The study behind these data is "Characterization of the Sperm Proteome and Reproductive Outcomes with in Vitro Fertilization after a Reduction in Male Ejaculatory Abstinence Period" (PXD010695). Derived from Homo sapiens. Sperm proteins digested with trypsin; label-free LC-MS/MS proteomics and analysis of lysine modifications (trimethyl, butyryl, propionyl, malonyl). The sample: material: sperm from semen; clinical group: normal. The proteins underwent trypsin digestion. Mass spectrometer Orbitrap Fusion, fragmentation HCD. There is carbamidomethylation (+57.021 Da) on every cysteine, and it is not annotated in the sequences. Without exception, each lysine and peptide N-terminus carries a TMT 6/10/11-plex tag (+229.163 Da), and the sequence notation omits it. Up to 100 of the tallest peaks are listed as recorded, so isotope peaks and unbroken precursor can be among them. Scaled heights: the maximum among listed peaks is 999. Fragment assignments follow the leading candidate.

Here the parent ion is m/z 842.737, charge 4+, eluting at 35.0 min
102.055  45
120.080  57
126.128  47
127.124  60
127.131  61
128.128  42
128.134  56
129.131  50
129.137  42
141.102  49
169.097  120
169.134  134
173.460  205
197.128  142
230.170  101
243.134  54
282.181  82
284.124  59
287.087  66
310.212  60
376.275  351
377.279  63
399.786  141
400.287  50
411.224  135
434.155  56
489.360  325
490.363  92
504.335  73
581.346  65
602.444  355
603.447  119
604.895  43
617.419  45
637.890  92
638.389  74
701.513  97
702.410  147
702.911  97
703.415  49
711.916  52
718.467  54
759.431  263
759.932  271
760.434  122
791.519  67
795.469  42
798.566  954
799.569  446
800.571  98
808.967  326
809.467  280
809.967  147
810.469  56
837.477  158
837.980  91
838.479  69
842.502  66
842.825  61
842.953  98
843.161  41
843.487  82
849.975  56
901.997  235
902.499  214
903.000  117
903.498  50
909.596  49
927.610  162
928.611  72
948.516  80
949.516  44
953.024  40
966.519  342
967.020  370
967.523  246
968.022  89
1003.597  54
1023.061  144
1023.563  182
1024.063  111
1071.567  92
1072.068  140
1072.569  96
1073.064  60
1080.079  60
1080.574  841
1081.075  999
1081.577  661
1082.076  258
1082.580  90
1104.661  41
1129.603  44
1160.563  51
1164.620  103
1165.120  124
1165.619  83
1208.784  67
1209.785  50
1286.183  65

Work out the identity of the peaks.
m/z 376.275: y1
m/z 489.360: y2
m/z 602.444: y3
m/z 701.513: y4
m/z 798.566: y5
m/z 399.786: y5^2
m/z 927.610: y6
m/z 1208.784: y9
m/z 604.895: y9^2
m/z 791.519: b3
m/z 581.346: b6^2
m/z 637.890: b7^2
m/z 702.410: b8^2
m/z 759.431: b9^2
m/z 808.967: b10^2
m/z 837.477: b11^2
m/z 901.997: b12^2
m/z 966.519: b13^2
m/z 1023.061: b14^2
m/z 1080.574: b15^2
m/z 1164.620: b17^2
m/z 909.596: y6-H2O
m/z 1071.567: b15-H2O^2
m/z 1072.068: b15-NH3^2
m/z 141.102: int(PA-CO)
m/z 169.097: int(PA)
m/z 169.134: int(PV-CO)
m/z 197.128: int(PV)
m/z 243.134: int(LE)
m/z 282.181: int(PAL)
m/z 284.124: int(DPA)
m/z 310.212: int(PVL)
m/z 411.224: int(PALE)
m/z 102.055: Imm-E
m/z 120.080: Imm-F
m/z 230.170: intact tag
m/z 126.128: reporter ion
m/z 127.124: reporter ion
m/z 127.131: reporter ion
m/z 128.128: reporter ion
m/z 128.134: reporter ion
m/z 129.131: reporter ion
m/z 129.137: reporter ion
m/z 377.279: y1 13C
m/z 400.287: y5^2 13C
m/z 490.363: y2 13C
m/z 603.447: y3 13C
m/z 638.389: b7^2 13C
m/z 702.911: b8^2 13C
m/z 703.415: b8^2 13C2
m/z 759.932: b9^2 13C
m/z 760.434: b9^2 13C2
m/z 799.569: y5 13C
m/z 800.571: y5 13C2
m/z 809.467: b10^2 13C
m/z 809.967: b10^2 13C2
m/z 810.469: b10^2 13C3
m/z 837.980: b11^2 13C
m/z 838.479: b11^2 13C2
m/z 902.499: b12^2 13C
m/z 903.000: b12^2 13C2
m/z 903.498: b12^2 13C3
m/z 928.611: y6 13C
m/z 967.020: b13^2 13C
m/z 967.523: b13^2 13C2
m/z 968.022: b13^2 13C3
m/z 1023.563: b14^2 13C
m/z 1024.063: b14^2 13C2
m/z 1072.569: b15-NH3^2 13C
m/z 1073.064: b15-NH3^2 13C2
m/z 1081.075: b15^2 13C
m/z 1081.577: b15^2 13C2
m/z 1082.076: b15^2 13C3
m/z 1165.120: b17^2 13C
m/z 1165.619: b17^2 13C2
m/z 1209.785: y9 13C

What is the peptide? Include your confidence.
FGKPCLLENVGEELDPALEPVLLK
Assignment confidence: very high, 99%

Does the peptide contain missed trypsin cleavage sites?
No missed sites.

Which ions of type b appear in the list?
b3, b6, b7, b8, b9, b10, b11, b12, b13, b14, b15 and b17.